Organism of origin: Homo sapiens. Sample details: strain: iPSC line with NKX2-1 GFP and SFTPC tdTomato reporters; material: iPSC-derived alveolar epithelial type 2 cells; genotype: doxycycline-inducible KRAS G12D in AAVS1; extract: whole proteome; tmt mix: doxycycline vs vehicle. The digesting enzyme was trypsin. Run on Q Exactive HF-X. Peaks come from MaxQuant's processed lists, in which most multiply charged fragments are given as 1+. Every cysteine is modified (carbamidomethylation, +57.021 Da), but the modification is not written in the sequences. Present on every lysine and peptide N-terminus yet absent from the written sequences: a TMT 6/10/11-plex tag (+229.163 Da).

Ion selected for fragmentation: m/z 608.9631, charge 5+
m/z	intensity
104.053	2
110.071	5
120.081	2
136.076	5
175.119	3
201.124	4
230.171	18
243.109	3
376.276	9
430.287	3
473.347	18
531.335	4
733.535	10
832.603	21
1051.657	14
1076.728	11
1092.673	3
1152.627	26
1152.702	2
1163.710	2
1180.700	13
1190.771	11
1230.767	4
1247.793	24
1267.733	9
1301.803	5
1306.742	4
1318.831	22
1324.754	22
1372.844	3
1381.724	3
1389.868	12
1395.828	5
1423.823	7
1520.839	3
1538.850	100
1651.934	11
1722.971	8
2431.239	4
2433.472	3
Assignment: SLTYKESGVDIAAGNMLVKK
How sure: 0.99
Molecular formula: C125[13C]16H238N28[15N]4O38S
Explained intensity: 87%
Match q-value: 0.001
Source protein: Trifunctional purine biosynthetic protein adenosine-3 (GART, P22102)
Position in protein: 434-453
Organism: Homo sapiens
Fragment matches: 104.053 -> imm. M, 136.076 -> imm. Y, 230.171 -> whole tag, 243.109 -> internal-AGN, 376.276 -> y_1, 430.287 -> b_2, 473.347 -> y_4++, 531.335 -> b_3, 733.535 -> y_2, 832.603 -> y_3, 1051.657 -> b_5, 1076.728 -> y_5, 1152.702 -> a_6, 1180.700 -> b_6, 1190.771 -> y_6, 1230.767 -> y_7-NH3, 1247.793 -> y_7, 1267.733 -> b_7, 1301.803 -> y_8-NH3, 1306.742 -> b_8-H2O, 1318.831 -> y_8, 1324.754 -> b_8, 1372.844 -> y_9-NH3, 1389.868 -> y_9, 1395.828 -> a_9, 1423.823 -> b_9, 1520.839 -> b_10-H2O, 1538.850 -> b_10, 1651.934 -> b_11, 1722.971 -> b_12